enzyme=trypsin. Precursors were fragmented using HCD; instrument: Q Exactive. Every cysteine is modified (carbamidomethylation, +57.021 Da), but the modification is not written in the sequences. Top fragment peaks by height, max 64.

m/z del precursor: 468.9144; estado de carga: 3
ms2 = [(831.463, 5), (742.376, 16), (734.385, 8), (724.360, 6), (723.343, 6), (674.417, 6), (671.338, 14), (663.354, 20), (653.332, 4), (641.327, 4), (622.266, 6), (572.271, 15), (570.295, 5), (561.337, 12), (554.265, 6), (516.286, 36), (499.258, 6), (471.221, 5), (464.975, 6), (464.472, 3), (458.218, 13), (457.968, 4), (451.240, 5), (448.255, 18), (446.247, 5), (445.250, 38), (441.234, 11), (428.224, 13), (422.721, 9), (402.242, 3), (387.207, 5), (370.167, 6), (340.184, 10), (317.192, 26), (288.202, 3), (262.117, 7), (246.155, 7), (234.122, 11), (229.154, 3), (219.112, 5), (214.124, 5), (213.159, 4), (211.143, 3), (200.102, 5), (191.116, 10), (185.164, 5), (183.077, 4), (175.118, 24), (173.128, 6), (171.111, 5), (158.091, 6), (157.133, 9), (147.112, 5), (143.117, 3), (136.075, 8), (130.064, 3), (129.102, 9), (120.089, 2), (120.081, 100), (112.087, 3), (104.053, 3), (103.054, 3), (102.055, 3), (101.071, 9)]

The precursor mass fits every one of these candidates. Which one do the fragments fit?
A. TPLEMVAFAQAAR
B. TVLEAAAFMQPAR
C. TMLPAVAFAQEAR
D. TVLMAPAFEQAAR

TPLEMVAFAQAAR, labeled A. Per candidate, the matched b and y ions number 11 for A, 2 for B, 2 for C and 5 for D.

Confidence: 0.99
Peak identities: 175.118 y1, 246.155 y2, 317.192 y3, 445.250 y4, 516.286 y5, 663.354 y6, 734.385 y7, 441.234 b4, 572.271 b5, 671.338 b6, 742.376 b7, 158.091 y1-NH3, 428.224 y4-NH3, 499.258 y5-NH3, 554.265 b5-H2O, 653.332 b6-H2O, 724.360 b7-H2O, 171.111 a2, 191.116 int(AF-CO), 200.102 int(AQ), 211.143 int(PL), 219.112 int(AF), 340.184 int(PLE), 471.221 int(PLEM), 570.295 int(PLEMV), 641.327 int(PLEMVA), 101.071 immonium Q, 102.055 immonium E, 104.053 immonium M, 112.087 immonium R-NH3, 120.081 immonium F